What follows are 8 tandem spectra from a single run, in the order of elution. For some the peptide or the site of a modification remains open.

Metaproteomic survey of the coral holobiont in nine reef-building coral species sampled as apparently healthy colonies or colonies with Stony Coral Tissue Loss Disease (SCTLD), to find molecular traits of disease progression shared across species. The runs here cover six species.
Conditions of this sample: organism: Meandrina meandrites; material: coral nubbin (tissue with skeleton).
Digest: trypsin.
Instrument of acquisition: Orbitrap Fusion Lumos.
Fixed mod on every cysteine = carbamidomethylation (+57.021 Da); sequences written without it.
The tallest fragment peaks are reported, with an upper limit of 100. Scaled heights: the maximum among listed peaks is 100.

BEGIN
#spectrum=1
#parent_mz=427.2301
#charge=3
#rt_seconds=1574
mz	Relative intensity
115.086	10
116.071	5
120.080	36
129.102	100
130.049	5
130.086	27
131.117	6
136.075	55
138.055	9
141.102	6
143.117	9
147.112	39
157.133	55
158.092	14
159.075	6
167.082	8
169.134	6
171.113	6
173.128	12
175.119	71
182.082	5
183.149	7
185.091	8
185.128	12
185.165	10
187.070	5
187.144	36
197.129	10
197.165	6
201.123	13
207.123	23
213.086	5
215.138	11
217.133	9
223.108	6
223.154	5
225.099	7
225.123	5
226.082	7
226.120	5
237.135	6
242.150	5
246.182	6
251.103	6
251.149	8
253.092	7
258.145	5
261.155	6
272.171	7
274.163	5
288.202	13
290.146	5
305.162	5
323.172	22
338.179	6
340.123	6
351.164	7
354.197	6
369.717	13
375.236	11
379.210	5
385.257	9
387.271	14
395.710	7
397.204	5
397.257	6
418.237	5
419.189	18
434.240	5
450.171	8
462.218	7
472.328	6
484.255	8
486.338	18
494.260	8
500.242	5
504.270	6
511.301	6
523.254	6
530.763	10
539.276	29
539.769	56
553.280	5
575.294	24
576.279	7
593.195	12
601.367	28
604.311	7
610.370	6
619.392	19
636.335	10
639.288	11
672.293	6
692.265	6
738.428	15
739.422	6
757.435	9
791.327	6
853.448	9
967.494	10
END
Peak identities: 175.119 y1, 288.202 y2, 387.271 y3, 486.338 y4, 601.367 y5, 738.428 y6, 369.717 y6 2+, 853.448 y7, 967.494 y8, 484.255 y8 2+, 323.172 y8 3+, 185.128 b2, 553.280 b10 2+, 158.092 y1-NH3, 539.276 y9-H2O 2+, 539.769 y9-NH3 2+, 157.133 a2
Candidates, best first:
1. ALQNN[+0.9840]HDVVLR: likely
2. ALQN[+0.9840]NHDVVLR: long shot
These differ only in where the modification sits.
Measured neutral mass: 1278.668 Da

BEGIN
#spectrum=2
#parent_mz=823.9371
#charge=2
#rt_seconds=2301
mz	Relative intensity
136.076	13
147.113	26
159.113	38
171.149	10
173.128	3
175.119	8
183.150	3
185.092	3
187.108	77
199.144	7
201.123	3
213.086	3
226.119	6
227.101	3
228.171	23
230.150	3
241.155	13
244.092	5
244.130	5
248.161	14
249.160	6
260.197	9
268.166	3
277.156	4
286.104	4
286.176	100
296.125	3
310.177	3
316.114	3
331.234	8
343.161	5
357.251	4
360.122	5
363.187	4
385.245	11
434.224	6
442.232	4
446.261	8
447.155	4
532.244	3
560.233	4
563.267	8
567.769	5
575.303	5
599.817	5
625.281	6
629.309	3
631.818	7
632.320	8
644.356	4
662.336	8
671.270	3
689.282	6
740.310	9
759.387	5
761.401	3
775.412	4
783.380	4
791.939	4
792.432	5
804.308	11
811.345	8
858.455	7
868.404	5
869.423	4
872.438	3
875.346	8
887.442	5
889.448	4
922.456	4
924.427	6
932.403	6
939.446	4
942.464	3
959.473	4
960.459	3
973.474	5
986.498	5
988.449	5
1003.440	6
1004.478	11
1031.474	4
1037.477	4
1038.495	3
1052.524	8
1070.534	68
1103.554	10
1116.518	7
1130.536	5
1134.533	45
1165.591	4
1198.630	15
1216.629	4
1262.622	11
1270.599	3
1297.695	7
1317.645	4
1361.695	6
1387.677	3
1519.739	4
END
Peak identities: none
Candidates, best first: not identified
Measured neutral mass: 1645.860 Da

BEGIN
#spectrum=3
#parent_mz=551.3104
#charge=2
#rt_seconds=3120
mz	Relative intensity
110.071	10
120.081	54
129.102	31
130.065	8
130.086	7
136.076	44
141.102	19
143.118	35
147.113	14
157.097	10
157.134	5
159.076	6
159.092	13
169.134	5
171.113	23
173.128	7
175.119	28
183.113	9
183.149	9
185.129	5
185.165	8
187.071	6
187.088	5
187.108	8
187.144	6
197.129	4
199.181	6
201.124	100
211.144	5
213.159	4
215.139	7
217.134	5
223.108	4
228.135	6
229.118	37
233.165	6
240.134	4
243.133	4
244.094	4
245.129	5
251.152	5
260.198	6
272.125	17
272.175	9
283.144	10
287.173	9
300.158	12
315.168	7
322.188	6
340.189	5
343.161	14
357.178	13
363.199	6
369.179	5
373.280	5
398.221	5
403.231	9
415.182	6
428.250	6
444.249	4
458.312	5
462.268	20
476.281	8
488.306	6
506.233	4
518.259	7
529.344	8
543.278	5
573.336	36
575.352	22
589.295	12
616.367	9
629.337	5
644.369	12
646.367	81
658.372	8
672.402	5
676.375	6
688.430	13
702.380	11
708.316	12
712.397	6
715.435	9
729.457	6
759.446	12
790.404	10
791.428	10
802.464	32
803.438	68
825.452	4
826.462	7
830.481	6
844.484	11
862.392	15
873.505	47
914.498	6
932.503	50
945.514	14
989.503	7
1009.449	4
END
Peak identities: 147.113 y1, 260.198 y2, 373.280 y3, 488.306 y4, 616.367 y5, 715.435 y6, 802.464 y7, 873.505 y8, 229.118 b2, 300.158 b3, 129.102 y1-H2O, 130.086 y1-NH3, 428.250 y8-H2O 2+, 369.179 b4-H2O, 201.124 a2, 315.168 int(SVQ), 343.161 int(VQN[+0.9840]), 357.178 int(QN[+0.9840]L)
Candidates, best first:
1. DLASVQN[+0.9840]LIK: very likely
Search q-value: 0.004; Measured neutral mass: 1100.606 Da

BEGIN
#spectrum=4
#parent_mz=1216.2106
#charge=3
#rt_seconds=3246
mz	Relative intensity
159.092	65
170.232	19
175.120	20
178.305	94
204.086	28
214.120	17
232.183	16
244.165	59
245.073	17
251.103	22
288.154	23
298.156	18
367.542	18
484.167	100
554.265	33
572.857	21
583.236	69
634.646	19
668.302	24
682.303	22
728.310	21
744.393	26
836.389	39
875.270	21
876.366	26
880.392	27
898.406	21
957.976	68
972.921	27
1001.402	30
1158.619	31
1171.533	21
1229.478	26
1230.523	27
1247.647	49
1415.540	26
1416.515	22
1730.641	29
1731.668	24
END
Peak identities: 244.165 y2, 744.393 y6, 1247.647 y10, 957.976 y16 2+, 1001.402 b8, 1229.478 b10, 1415.540 b12, 1171.533 y19-NH3 2+, 554.265 int(PPMID), 668.302 int(PPMIDN), 159.092 imm(W)
Candidates, best first:
1. KPDDWDDEIDGEWEPPMIDNPDYKGEWKPK with an M+2 precursor: toss-up
Measured neutral mass: 3645.610 Da (M+2 peak)

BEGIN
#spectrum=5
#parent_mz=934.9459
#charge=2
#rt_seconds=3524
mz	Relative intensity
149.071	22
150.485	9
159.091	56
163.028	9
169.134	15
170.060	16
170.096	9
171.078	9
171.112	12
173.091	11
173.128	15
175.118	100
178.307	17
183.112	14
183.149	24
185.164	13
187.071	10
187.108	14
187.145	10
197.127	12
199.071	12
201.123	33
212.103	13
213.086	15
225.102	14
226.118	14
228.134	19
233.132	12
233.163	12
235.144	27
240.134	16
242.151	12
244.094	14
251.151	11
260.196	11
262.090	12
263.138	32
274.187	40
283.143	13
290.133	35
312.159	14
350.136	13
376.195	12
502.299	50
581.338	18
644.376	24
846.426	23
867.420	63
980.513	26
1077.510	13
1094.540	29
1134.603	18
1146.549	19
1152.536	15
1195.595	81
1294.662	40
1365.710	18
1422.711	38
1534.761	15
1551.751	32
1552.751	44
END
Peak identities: 175.118 y1, 502.299 y4, 867.420 y7, 980.513 y8, 1094.540 y9, 1195.595 y10, 1294.662 y11, 1365.710 y12, 1422.711 y13, 1551.751 y14, 1077.510 y9-NH3, 1534.761 y14-NH3, 290.133 a2, 171.112 int(AV), 173.128 int(VT-CO), 183.112 int(VT-H2O), 187.071 int(EG), 201.123 int(VT), 228.134 int(NI), 159.091 imm(W), 1552.751 y14 iso1
Candidates, best first:
1. WMEGAVTNISYN[+0.9840]VLDR: near certain
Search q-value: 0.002; Measured neutral mass: 1867.877 Da

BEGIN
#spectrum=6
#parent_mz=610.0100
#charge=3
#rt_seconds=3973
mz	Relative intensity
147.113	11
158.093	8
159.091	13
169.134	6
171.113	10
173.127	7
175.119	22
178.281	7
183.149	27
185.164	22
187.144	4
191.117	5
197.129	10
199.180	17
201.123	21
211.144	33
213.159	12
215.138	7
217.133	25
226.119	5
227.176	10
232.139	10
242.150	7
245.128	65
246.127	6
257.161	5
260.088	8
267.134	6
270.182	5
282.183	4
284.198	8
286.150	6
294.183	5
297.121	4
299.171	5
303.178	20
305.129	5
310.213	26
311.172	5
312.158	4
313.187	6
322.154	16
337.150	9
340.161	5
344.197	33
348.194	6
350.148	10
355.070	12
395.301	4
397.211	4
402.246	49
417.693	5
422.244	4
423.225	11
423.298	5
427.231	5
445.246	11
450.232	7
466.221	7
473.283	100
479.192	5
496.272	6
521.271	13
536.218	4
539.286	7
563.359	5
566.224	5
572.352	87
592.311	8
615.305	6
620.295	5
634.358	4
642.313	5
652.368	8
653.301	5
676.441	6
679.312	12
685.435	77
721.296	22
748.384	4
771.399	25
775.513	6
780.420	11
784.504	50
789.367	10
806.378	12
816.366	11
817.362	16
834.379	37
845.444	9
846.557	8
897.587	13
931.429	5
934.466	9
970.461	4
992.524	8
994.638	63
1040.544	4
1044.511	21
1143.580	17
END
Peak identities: 175.119 y1, 232.139 y2, 303.178 y3, 402.246 y4, 473.283 y5, 897.587 y9, 994.638 y10, 350.148 b2, 479.192 b3, 536.218 b4, 721.296 b6, 834.379 b7, 931.429 b8, 158.093 y1-NH3, 286.150 y3-NH3, 816.366 b7-H2O, 817.362 b7-NH3, 322.154 a2, 806.378 a7, 242.150 int(AVA), 284.198 int(IAV), 299.171 int(QGI), 310.213 int(IPV), 159.091 imm(W)
Candidates, best first:
1. WYEGQGIPVVIIAVAGR: very likely
2. WYEGQGIPVIVIAVAGR: long shot
Two adjacent residues could be the other way round.
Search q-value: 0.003; Measured neutral mass: 1827.008 Da; Termini: one end was not made by the enzyme

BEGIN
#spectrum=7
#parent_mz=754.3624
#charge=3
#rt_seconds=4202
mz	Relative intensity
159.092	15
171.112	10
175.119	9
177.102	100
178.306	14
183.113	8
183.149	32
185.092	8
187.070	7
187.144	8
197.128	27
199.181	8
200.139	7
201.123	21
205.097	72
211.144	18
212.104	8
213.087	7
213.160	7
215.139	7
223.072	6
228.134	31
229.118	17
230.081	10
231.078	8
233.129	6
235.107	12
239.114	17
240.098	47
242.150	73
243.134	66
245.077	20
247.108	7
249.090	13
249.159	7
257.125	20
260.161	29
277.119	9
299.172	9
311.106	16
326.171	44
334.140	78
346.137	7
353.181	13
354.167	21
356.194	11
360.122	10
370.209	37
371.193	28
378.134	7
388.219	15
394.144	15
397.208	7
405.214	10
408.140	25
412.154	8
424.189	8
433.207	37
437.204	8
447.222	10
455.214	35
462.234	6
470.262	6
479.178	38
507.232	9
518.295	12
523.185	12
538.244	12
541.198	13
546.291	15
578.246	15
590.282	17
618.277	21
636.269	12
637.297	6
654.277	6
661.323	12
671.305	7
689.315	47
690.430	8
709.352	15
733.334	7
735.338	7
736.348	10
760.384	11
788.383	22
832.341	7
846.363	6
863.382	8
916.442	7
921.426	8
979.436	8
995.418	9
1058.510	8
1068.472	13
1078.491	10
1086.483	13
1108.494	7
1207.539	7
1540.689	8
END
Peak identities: 260.161 y2, 388.219 y3, 205.097 b2, 334.140 b3, 433.207 b4, 546.291 b5, 709.352 b6, 1086.483 b9, 1540.689 b13, 242.150 y2-H2O, 243.134 y2-NH3, 370.209 y3-H2O, 371.193 y3-NH3, 470.262 y4-NH3, 1068.472 b9-H2O, 177.102 a2, 405.214 a4, 518.295 a5, 299.172 int(AVQ), 326.171 int(PID), 356.194 int(VQQ), 360.122 int(M[+15.9949]TE-H2O), 378.134 int(M[+15.9949]TE), 394.144 int(YM[+15.9949]T-H2O), 408.140 int(DEY), 412.154 int(YM[+15.9949]T), 424.189 int(LYM[+15.9949]), 455.214 int(EPID), 462.234 int(YAVQ), 479.178 int(DEYA), 541.198 int(YM[+15.9949]TE), 618.277 int(PIDEY), 689.315 int(PIDEYA)
Candidates, best first:
1. GFEVLYM[+15.9949]TEPIDEYAVQQL: near certain
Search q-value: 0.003; Measured neutral mass: 2260.065 Da; Termini: one end was not made by the enzyme

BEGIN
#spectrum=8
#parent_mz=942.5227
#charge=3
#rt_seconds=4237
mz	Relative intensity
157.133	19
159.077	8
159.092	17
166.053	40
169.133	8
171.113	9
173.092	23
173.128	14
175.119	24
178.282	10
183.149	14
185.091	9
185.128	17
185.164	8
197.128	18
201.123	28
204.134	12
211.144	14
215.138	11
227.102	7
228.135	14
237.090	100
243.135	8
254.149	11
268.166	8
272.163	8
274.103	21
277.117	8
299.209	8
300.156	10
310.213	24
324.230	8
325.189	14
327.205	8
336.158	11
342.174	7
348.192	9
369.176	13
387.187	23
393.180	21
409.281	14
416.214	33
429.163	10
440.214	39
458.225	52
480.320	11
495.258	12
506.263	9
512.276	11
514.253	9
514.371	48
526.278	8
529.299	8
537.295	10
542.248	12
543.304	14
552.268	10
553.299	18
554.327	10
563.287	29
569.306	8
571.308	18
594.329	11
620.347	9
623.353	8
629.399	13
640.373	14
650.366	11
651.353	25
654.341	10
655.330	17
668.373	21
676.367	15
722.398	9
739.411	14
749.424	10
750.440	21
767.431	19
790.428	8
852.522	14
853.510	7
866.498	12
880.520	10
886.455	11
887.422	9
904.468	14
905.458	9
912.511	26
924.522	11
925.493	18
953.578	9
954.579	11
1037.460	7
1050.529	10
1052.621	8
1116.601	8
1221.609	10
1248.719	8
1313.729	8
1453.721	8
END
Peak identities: 204.134 y2, 416.214 y4, 529.299 y5, 852.522 y8, 953.578 y9, 1052.621 y10, 201.123 b2, 348.192 b3, 1313.729 b12, 886.455 b16 2+, 512.276 y5-NH3, 904.468 y16-H2O 2+, 173.128 a2, 159.092 imm(W), 954.579 y9 iso1
Candidates, best first:
1. TVFAAAKVPIEWEEVTVTPILLPDGK with an M+2 precursor: likely
Measured neutral mass: 2824.546 Da (M+2 peak)